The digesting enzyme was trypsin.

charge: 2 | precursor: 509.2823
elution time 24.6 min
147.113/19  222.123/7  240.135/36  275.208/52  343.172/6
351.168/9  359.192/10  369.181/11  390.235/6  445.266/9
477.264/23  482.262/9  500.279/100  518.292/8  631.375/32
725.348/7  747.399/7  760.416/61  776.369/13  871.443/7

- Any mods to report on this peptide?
  No, there is none to report.

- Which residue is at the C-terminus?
  Lysine [K].

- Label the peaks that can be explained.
  147.113  y1
275.208  y2
390.235  y3
518.292  y4
631.375  y5
760.416  y6
500.279  b4
871.443  b7
240.135  b2-H2O
369.181  b3-H2O
482.262  b4-H2O
725.348  b6-H2O
359.192  a3

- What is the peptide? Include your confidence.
  EKELQDKK
Match confidence: 0.99
Lower-ranked matches: -